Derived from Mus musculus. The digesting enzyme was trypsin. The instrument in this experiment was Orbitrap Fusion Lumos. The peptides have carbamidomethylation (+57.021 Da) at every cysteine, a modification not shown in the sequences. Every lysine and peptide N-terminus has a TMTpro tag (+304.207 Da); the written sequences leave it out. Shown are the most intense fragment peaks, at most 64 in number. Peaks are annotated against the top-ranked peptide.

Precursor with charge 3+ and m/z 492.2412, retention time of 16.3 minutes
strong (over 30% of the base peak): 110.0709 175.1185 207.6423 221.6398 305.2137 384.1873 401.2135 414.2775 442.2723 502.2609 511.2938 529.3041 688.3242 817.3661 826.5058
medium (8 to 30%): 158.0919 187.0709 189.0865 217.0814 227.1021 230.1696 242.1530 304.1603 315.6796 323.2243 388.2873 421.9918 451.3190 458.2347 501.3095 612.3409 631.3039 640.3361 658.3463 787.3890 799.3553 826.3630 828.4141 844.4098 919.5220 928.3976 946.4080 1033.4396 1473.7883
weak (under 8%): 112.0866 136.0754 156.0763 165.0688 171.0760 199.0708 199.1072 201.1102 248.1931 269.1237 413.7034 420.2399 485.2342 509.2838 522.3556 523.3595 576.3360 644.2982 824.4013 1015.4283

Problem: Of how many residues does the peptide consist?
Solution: 10 residues in total.

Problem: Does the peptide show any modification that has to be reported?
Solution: Negative.

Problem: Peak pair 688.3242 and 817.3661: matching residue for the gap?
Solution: A difference of 129.0419 is observed; it matches glutamate (E), residue mass 129.0426.

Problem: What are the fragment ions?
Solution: H immonium 110.0709 | R-NH3 immonium 112.0866 | y1-NH3 158.0919 | y1 175.1185 | internal-EG 187.0709 | internal-SE-CO 189.0865 | internal-SE-H2O 199.0708 | internal-TP 199.1072 | y3²⁺ 201.1102 | internal-SE 217.0814 | b1²⁺ 221.6398 | internal-PE 227.1021 | y2 304.1603 | whole tag 305.2137 | y3-NH3 384.1873 | y3 401.2135 | b5-H2O²⁺ 413.7034 | a1 414.2775 | b1 442.2723 | y4-NH3 485.2342 | a2 501.3095 | y4 502.2609 | b2-H2O 511.2938 | b2 529.3041 | y5 631.3039 | b3-H2O 640.3361 | b3 658.3463 | y6 688.3242 | b4 787.3890 | y7-H2O 799.3553 | y7 817.3661 | b5 844.4098 | y8-H2O 928.3976 | y8 946.4080 | y9-H2O 1015.4283 | y9 1033.4396

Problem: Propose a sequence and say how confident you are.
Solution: HSEEGETPER (confidence 0.99)